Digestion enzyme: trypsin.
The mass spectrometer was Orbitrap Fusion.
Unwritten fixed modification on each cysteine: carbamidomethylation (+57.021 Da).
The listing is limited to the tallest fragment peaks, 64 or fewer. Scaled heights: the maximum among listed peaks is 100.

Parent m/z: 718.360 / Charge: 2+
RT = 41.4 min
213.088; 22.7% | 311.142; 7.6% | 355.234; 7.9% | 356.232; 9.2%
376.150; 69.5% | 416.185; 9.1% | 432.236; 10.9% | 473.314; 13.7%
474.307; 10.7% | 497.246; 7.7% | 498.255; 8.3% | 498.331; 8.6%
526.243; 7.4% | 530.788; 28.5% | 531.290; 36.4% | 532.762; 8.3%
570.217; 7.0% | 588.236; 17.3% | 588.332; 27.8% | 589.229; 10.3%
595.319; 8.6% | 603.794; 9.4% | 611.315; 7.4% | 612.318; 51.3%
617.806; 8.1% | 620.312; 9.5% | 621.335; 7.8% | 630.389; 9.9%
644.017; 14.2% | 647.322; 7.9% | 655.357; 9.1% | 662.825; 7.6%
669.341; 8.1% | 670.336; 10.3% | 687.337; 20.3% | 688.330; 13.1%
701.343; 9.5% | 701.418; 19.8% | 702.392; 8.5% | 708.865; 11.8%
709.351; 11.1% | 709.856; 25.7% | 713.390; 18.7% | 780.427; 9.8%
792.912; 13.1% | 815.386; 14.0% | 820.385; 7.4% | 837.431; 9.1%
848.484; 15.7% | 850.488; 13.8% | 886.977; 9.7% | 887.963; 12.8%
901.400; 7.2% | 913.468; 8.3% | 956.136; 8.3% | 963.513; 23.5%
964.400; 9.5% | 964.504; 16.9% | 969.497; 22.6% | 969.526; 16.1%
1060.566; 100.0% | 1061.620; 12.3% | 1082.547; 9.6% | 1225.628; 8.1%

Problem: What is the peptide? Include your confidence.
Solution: PDYPDFLDVQVK (0.99)

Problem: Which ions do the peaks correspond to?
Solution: b2 (213.088) | y3-18 (356.232) | b3 (376.150) | y9^2 (530.788) | y9^2 M+1 (531.290) | b5-18 (570.217) | y5 (588.332) | y10^2 (612.318) | internal-PDFLDV (687.337) | y6 (701.418) | parent-18^2 (709.351) | y7 (848.484) | y8 (963.513) | y9 (1060.566)